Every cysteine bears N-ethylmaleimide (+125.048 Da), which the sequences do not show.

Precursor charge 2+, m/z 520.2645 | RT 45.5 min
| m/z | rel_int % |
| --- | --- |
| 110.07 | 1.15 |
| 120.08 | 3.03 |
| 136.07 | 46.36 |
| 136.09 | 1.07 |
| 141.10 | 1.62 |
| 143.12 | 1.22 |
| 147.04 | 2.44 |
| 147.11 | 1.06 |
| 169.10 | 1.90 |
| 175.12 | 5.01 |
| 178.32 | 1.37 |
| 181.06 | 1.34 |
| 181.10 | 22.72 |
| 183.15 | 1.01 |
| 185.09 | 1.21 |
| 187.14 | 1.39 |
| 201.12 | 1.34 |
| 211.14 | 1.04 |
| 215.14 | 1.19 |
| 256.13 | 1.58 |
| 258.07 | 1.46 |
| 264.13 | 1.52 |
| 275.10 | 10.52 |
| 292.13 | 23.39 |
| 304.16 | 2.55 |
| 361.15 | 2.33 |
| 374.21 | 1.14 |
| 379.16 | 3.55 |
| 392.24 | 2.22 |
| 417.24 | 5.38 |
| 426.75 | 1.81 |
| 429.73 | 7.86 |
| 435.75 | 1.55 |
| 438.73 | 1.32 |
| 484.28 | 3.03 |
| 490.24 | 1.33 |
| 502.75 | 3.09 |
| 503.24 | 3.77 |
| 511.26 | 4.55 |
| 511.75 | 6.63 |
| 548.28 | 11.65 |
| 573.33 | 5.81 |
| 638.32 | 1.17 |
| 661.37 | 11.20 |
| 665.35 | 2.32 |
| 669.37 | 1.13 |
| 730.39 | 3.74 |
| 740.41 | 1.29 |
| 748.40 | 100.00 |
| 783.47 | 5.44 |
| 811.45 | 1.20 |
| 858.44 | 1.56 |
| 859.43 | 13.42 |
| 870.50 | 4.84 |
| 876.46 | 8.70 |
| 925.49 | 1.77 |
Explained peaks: Imm-Y 136.07, y1+ 175.12, internal SL 201.12, a2+ 264.13, b2-NH3+ 275.10, b2+ 292.13, y2+ 304.16, b3-H2O+ 361.15, b3+ 379.16, y3+ 417.24, y7-H2O++ 429.73, y7++ 438.73, p-H2O++ 511.26, p-NH3++ 511.75, y4+ 548.28, y5+ 661.37, y6-H2O+ 730.39, y6+ 748.40, y7-H2O+ 858.44, y7-NH3+ 859.43, y7+ 876.46
Rank 1: YQSLMLER
Chance of being right: 99%
Chemical formula: C45H74N12O14S; Calculated mass: 1038.5168 Da; Precursor mass error: -2.3 ppm; Intensity explained: 75%; Bond coverage: 7 of 7; Stretches of unproven order: none

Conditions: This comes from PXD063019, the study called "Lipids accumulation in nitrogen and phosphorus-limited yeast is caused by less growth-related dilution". The study's record names Yarrowia lipolytica and Rhodotorula toruloides. The protein sample was treated with trypsin for digestion. Precursors were fragmented using HCD.